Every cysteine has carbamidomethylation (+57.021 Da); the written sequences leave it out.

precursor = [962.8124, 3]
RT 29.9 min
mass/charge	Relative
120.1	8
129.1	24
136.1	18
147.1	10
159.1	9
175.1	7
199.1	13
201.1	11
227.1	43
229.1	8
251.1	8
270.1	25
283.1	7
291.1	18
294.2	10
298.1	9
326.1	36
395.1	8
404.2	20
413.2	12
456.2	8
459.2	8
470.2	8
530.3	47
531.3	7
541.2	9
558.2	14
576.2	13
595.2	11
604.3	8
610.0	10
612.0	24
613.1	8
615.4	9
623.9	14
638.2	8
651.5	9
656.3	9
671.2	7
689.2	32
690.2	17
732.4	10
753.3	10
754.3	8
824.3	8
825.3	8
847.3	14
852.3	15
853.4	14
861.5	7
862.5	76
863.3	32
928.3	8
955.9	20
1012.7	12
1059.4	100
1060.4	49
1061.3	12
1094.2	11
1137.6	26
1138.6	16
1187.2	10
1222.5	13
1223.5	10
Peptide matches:
* SSLPEVSYIKPANFMYPDDQSIIGSK: almost certain
Elemental formula: C130H200N30O42S
Mass error: -0.1 ppm
Intensity explained: 46%
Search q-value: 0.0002
Protein's organism: Drosophila melanogaster
Measured neutral mass: 2885.415 Da
Residues the ladder does not order: L3-E5, K10-M15, P17-D18, S21-I22, G24-S25
Marked peaks:
120.1  imm(F)
129.1  y1-H2O
136.1  imm(Y)
147.1  y1
175.1  b2
270.1  b3-H2O
291.1  y3
404.2  y4
530.3  y10++
595.2  b6-H2O
604.3  y6
612.0  y11++
732.4  y7
847.3  y8
955.9  y17++
1012.7  y18++
1059.4  y10
1060.4  y10 iso1
1094.2  y19++
1137.6  y20++
1187.2  y21++
1222.5  y11
1223.5  y11 iso1

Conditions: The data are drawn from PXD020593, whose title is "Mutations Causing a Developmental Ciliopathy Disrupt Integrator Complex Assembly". The study covers Drosophila melanogaster and Homo sapiens. The sample: strain: S2. The sample was digested using trypsin. The mass spectrometer was Orbitrap Fusion. Expect fragment mass errors of up to 0.5 m/z.